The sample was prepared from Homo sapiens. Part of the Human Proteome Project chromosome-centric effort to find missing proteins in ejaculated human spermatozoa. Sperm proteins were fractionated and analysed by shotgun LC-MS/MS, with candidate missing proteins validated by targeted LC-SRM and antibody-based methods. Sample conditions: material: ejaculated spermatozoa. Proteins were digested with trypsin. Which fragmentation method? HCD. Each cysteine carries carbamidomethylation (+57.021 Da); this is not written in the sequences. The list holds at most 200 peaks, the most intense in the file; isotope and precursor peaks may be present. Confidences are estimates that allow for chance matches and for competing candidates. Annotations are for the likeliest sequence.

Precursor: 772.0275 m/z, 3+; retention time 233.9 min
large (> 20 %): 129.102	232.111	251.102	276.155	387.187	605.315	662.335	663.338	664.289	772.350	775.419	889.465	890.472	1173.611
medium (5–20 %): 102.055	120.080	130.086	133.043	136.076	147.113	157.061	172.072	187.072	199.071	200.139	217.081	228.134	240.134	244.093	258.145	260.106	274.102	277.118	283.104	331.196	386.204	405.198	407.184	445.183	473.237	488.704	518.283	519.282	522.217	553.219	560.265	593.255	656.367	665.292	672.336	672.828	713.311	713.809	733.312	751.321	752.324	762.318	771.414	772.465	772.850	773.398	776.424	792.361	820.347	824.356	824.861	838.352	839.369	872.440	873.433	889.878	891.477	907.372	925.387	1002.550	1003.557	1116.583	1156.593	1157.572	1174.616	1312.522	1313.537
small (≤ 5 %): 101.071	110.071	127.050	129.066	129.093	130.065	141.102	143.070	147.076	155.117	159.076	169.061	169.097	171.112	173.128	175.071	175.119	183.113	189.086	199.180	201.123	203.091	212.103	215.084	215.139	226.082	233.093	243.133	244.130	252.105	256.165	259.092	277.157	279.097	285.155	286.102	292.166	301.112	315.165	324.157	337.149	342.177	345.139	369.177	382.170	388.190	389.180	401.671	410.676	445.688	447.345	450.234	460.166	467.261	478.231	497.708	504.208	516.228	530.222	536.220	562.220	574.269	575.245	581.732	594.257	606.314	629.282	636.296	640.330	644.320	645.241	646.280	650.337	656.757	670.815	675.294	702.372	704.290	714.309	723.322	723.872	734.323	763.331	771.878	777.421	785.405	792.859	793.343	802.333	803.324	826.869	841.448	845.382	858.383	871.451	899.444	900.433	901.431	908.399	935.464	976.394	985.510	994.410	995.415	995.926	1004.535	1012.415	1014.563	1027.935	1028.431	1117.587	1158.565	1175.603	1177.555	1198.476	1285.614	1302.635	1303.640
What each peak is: 102.06 [immonium E] | 129.10 [y1-H2O] | 130.07 [y2-NH3++] | 130.09 [y1-NH3] | 136.08 [immonium Y] | 147.08 [internal SS-CO] | 147.11 [y1] | 157.06 [internal SS-H2O] | 159.08 [internal AS] | 171.11 [internal LG] | 172.07 [internal GN] | 173.13 [internal SL-CO] | 175.07 [internal SS] | 183.11 [internal SL-H2O] | 187.07 [internal DA] | 189.09 [internal SE-CO] | 199.07 [internal SE-H2O] | 200.14 [internal NL-CO] | 201.12 [internal SL] | 215.14 [internal LE-CO] | 217.08 [internal SE] | 228.13 [internal NL] | 243.13 [internal LE] | 244.13 [internal KD] | 251.10 [a2] | 252.11 [a2 13C] | 258.15 [y2-H2O] | 259.09 [internal EE] | 274.10 [internal SEG] | 276.16 [y2] | 277.16 [y2 13C] | 279.10 [b2] | 283.10 [internal EGN-H2O] | 285.16 [internal GNL] | 292.17 [internal YK] | 301.11 [internal EGN] | 315.17 [internal KDA] | 342.18 [internal NLN] | 345.14 [internal DAAS] | 386.20 [internal KDAA] | 387.19 [y3-H2O] | 388.19 [y3-H2O 13C] | 389.18 [b3-H2O] | 405.20 [y3] | 407.18 [b3] | 410.68 [b8-H2O++] | 478.23 [internal YKDA] | 497.71 [b10-H2O++] | 504.21 [b4-H2O] | 518.28 [y4] | 519.28 [y4 13C] | 522.22 [b4] | 562.22 [b11-H2O++] | 575.25 [b5-H2O] | 593.26 [b5] | 594.26 [b5 13C] | 605.32 [y5] | 606.31 [y5 13C] | 636.30 [a6] | 644.32 [y6-H2O] | 646.28 [b6-H2O] | 656.76 [b13++] | 662.34 [y6] | 663.34 [y6 13C] | 664.29 [b6] | 665.29 [b6 13C] | 704.29 [b14-H2O++] | 713.31 [b14++] | 713.81 [b14++ 13C] | 714.31 [b14++ 13C2] | 733.31 [b7-H2O] | 751.32 [b7] | 752.32 [b7 13C] | 775.42 [y7] | 776.42 [y7 13C] | 777.42 [y7 13C2] | 820.35 [b8-H2O] | 826.87 [b16++] | 838.35 [b8] | 871.45 [y8-H2O] | 872.44 [y8-NH3] | 889.47 [y8] | 889.88 [b18-H2O++] | 890.47 [y8 13C] | 891.48 [y8 13C2] | 907.37 [b9-H2O] | 925.39 [b9] | 985.51 [y9-NH3] | 994.41 [b10-H2O] | 995.42 [b10-H2O 13C] | 1002.55 [y9] | 1003.56 [y9 13C] | 1012.42 [b10] | 1116.58 [y10] | 1117.59 [y10 13C] | 1156.59 [y11-NH3] | 1173.61 [y11] | 1174.62 [y11 13C] | 1198.48 [b12] | 1285.61 [y12-NH3] | 1302.64 [y12] | 1303.64 [y12 13C] | 1312.52 [b13] | 1313.54 [b13 13C]
Assignment: DYKDAASSSSEGNLNLGSLEEK
Conf.: 99%
Modifications: none; Elemental formula: C95H152N26O41; Theoretical neutral mass: 2313.0608 Da; Precursor mass error: -0.1 ppm; Bonds covered: 20 of 21; Protein's organism: Homo sapiens